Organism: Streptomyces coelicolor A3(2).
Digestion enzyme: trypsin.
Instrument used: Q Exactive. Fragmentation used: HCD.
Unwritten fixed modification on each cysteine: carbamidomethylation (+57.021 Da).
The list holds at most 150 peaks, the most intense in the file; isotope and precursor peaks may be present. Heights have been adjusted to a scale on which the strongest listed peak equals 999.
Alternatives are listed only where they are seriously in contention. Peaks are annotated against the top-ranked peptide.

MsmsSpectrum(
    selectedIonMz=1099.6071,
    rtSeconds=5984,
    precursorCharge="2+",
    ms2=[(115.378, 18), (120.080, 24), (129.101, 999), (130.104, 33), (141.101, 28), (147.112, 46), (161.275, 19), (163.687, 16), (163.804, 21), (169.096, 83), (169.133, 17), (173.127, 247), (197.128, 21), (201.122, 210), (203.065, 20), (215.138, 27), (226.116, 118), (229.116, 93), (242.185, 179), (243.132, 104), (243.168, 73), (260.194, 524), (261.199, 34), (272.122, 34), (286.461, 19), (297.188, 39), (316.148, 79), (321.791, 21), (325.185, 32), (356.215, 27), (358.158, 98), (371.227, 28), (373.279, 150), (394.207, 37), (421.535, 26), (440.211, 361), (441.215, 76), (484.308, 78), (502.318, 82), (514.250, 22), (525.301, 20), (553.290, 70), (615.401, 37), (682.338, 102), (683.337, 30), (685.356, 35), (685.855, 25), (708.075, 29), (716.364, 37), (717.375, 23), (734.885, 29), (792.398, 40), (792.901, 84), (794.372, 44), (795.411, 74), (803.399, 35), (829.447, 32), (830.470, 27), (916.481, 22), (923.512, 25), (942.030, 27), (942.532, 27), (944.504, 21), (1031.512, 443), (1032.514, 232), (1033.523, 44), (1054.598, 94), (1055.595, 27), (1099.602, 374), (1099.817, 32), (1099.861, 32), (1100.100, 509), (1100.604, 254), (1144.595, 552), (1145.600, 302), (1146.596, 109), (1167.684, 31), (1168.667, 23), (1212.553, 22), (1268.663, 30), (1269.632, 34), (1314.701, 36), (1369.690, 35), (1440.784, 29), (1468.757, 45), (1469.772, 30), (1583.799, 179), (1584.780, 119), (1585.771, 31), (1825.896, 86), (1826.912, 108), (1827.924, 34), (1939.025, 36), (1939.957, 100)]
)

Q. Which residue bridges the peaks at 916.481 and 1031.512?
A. The two peaks differ by 115.031; this matches aspartate (D), residue mass 115.027.

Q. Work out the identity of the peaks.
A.
* 141.101 = internal PA-CO
* 169.096 = internal PA
* 173.127 = a2+
* 201.122 = b2+
* 203.065 = internal DS
* 215.138 = internal IE-CO
* 226.116 = internal PAG
* 229.116 = internal LD
* 242.185 = y2-H2O+
* 243.132 = internal IE
* 243.168 = y2-NH3+
* 260.194 = y2+
* 261.199 = y2+ isotope
* 272.122 = internal GVD
* 316.148 = b3+
* 325.185 = internal PAGV
* 356.215 = internal IEI
* 358.158 = internal DIE
* 371.227 = internal EIK
* 373.279 = y3+
* 440.211 = internal PAGVD
* 441.215 = internal PAGVD isotope
* 484.308 = y4-H2O+
* 502.318 = y4+
* 553.290 = internal PAGVDI
* 615.401 = y5+
* 685.356 = b13++
* 685.855 = b13++ isotope
* 734.885 = b14++
* 792.398 = b15++
* 803.399 = b7+
* 916.481 = b8+
* 942.030 = y17++
* 942.532 = y17++ isotope
* 1031.512 = b9+
* 1032.514 = b9+ isotope
* 1033.523 = b9+ 2nd isotope
* 1054.598 = y10+
* 1055.595 = y10+ isotope
* 1099.602 = prec++
* 1100.100 = prec++ isotope
* 1100.604 = prec++ 2nd isotope
* 1144.595 = b10+
* 1145.600 = b10+ isotope
* 1146.596 = b10+ 2nd isotope
* 1167.684 = y11+
* 1369.690 = b13+
* 1468.757 = b14+
* 1469.772 = b14+ isotope
* 1583.799 = b15+
* 1825.896 = b17+
* 1826.912 = b17+ isotope
* 1827.924 = b17+ 2nd isotope
* 1939.025 = b18+

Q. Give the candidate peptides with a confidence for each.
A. TVDSLMRLDLPAGVDIEIKL (99%)

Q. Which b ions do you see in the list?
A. b2, b3, b7, b8, b9, b10, b13, b14, b15, b17 and b18.

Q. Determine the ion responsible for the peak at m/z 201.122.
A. At m/z 201.122: b2+, corresponding to the first 2 residues (TV), charge 1+.